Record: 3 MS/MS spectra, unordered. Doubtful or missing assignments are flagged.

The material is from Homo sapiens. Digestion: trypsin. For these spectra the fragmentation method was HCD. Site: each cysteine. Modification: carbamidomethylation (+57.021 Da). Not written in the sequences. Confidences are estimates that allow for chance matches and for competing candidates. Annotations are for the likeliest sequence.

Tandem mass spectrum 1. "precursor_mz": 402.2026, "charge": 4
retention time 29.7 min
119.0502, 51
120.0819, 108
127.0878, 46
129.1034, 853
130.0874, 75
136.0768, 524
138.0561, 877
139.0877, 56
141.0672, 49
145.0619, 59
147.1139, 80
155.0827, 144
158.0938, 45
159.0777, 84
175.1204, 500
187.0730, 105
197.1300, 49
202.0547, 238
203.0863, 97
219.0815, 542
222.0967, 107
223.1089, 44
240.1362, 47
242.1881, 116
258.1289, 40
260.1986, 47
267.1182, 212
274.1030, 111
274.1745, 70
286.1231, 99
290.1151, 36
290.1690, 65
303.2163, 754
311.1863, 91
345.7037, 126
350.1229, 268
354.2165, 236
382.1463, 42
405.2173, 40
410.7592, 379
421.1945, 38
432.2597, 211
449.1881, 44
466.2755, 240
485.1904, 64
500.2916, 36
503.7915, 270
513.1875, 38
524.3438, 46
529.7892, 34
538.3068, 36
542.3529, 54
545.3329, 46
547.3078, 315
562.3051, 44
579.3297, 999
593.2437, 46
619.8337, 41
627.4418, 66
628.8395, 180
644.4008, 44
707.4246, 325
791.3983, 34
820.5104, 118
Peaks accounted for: 175.1204: y1, 303.2163: y2, 432.2597: y3, 579.3297: y4, 290.1690: y4 2+, 707.4246: y5, 354.2165: y5 2+, 820.5104: y6, 410.7592: y6 2+, 274.1745: y6 3+, 503.7915: y8 2+, 547.3078: y9 2+, 628.8395: y10 2+, 219.0815: b2, 350.1229: b3, 513.1875: b4, 158.0938: y1-NH3, 562.3051: y4-NH3, 345.7037: y5-NH3 2+, 466.2755: y7-H2O 2+, 538.3068: y9-H2O 2+, 619.8337: y10-H2O 2+, 155.0827: b2-CH4SO, 286.1231: b3-CH4SO, 449.1881: b4-CH4SO, 593.2437: b6-CH4SO, 485.1904: a4, 145.0619: int(SG), 159.0777: int(GE-CO), 187.0730: int(GE), 242.1881: int(LK), 274.1030: int(SGE), 382.1463: int(MYS), 405.2173: int(KFE), 120.0819: imm(F), 136.0768: imm(Y)
Proposed peptide: AM[Oxidation]MYSGELKFEKR
Confidence: 70%
Alternatives: SMMYSGELKFEKR (prob. 25%)
Precursor neutral mass: 1604.781 Da

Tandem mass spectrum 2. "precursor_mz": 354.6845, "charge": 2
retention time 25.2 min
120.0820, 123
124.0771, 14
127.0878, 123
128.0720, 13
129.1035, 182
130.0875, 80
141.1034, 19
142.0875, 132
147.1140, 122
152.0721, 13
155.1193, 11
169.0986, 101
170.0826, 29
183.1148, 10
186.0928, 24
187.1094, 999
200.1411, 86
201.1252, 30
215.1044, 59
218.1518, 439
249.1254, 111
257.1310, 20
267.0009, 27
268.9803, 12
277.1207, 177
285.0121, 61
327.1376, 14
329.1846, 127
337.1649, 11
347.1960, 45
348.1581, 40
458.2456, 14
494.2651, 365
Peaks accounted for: 147.1140: y1, 218.1518: y2, 347.1960: y3, 494.2651: y4, 215.1044: b2, 129.1035: y1-H2O, 130.0875: y1-NH3, 200.1411: y2-H2O, 201.1252: y2-NH3, 329.1846: y3-H2O, 187.1094: a2, 249.1254: int(FE-CO), 277.1207: int(FE), 348.1581: int(FEA), 120.0820: imm(F)
Proposed peptide: DVFEAK
Confidence: 95%
PTMs: none
Calculated monoisotopic mass: 707.3490 Da
Share of listed intensity explained: 82%
From protein: Inosine-5'-monophosphate dehydrogenase 2 (IMPDH2, P12268)
Precursor neutral mass: 707.354 Da

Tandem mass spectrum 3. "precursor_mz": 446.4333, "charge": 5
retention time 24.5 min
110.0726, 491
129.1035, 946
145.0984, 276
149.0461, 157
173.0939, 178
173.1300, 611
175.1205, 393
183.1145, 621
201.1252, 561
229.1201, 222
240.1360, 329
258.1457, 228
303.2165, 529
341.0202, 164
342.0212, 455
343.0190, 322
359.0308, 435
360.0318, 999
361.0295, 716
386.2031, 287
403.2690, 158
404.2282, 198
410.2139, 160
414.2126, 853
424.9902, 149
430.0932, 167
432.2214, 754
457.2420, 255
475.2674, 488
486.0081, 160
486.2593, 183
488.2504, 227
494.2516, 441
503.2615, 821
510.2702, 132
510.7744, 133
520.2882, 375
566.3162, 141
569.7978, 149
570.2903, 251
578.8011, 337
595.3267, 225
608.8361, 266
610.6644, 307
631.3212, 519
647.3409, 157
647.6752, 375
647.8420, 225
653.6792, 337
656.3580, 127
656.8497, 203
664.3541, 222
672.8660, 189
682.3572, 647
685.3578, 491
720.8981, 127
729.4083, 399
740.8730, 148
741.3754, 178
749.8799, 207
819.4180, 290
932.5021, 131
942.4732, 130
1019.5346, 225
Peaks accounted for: 175.1205: y1, 303.2165: y2, 595.3267: y4, 682.3572: y5, 819.4180: y6, 410.2139: y6 2+, 932.5021: y7, 1019.5346: y8, 510.2702: y8 2+, 578.8011: y9 2+, 386.2031: y9 3+, 656.8497: y11 2+, 685.3578: y12 2+, 457.2420: y12 3+, 749.8799: y13 2+, 942.4732: y17 2+, 432.2214: b4, 503.2615: b5, 631.3212: b6, 569.7978: y9-H2O 2+, 570.2903: y9-NH3 2+, 647.8420: y11-H2O 2+, 740.8730: y13-H2O 2+, 414.2126: b4-H2O, 404.2282: a4, 475.2674: a5, 173.1300: int(SL-CO), 183.1145: int(SL-H2O), 201.1252: int(SL), 229.1201: int(VE), 240.1360: int(EK-H2O), 258.1457: int(EK), 110.0726: imm(H), 510.7744: y8 2+ 13C, 741.3754: y13-H2O 2+ 13C
Proposed peptide: RTSSAQVEGGVHSLHSYEKR
Confidence: 99%
PTMs: none
Calculated monoisotopic mass: 2227.1094 Da
Share of listed intensity explained: 58%
From protein: Inosine-5'-monophosphate dehydrogenase 2 (IMPDH2, P12268)
Precursor neutral mass: 2227.130 Da